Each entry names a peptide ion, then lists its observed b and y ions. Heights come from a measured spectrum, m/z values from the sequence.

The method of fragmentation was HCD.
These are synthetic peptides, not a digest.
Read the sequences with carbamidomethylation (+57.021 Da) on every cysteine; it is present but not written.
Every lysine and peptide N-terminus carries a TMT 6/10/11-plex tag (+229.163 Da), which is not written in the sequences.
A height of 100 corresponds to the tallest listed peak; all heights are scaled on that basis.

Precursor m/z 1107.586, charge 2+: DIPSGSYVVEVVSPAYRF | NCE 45
322.187 2 y2
345.197 100 b1
458.281 11 b2
485.251 1 y3
555.334 2 b3
642.366 2 b4
653.341 4 y5
699.387 2 b5
740.373 1 y6
786.419 5 b6
839.441 1 y7
938.509 3 y8
949.483 5 b7
1048.551 2 b8
1147.620 1 b9

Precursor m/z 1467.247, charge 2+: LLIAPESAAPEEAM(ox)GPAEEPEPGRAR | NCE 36
175.119 16 y1
246.156 10 y2
343.254 53 b1
456.338 98 b2
556.331 65 y5
569.422 98 b3
640.460 100 b4
782.427 66 y7
866.555 19 b6
911.469 22 y8
953.587 18 b7
1024.624 20 b8
1034.474 6 y20^2
1095.661 41 b9
1147.521 9 y22^2
1265.623 12 y12
1321.756 13 b11
1450.799 8 b12

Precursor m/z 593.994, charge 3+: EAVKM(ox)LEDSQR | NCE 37
175.119 46 y1
303.178 5 y2
359.213 22 b1
374.185 4 y6^2
390.210 100 y3
430.250 20 b2
443.792 27 b4^2
505.237 19 y4
517.309 9 b5^2
529.318 18 b3
573.852 5 b6^2
626.332 3 y8^2
634.279 9 y5
638.373 7 b7^2
695.886 22 b8^2
711.385 4 y10^2
739.402 4 b9^2
747.363 14 y6
803.432 8 b10^2

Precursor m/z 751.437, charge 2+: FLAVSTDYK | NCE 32
376.276 19 y1
377.239 51 b1
490.323 47 b2
539.339 100 y2
561.360 60 b3
654.366 11 y3
660.428 46 b4
747.460 17 b5
755.414 17 y4
842.446 57 y5
848.508 4 b6
941.514 35 y6
963.535 66 b7
1012.551 43 y7
1125.635 37 y8
1126.598 19 b8

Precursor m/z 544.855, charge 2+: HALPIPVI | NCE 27
132.102 2 y1
231.170 3 y2
324.705 11 b4^2
328.223 69 y3
381.247 25 b5^2
429.774 30 b6^2
438.266 4 b2
479.308 9 b7^2
538.360 3 y5
551.350 26 b3
648.403 5 b4
761.487 100 b5

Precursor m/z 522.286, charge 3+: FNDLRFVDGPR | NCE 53
175.119 54 y1
272.172 6 y2
329.193 100 y3
377.239 20 b1
438.250 5 b5^2
444.220 5 y4
480.275 1 y8^2
491.282 21 b2
543.289 4 y5
606.308 47 b3
618.832 1 b8^2
690.357 7 y6
719.393 3 b4

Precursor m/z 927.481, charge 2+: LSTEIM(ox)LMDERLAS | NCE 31
343.254 26 b1
430.286 9 b2
446.272 10 y4
531.334 7 b3
575.315 100 y5
660.377 21 b4
690.342 5 y6
773.461 15 b5
782.899 10 b11^2
821.382 4 y7
839.441 4 b12^2
874.960 19 b13^2
920.496 14 b6
1033.580 5 b7
1081.502 3 y9
1164.621 4 b8
1194.586 5 y10
1279.648 22 b9

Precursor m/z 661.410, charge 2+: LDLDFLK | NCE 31
343.254 30 b1
376.276 35 y1
458.281 73 b2
489.360 16 y2
571.365 16 b3
636.428 98 y3
686.392 100 b4
751.455 23 y4
833.461 16 b5
864.539 46 y5
946.545 19 b6
979.566 29 y6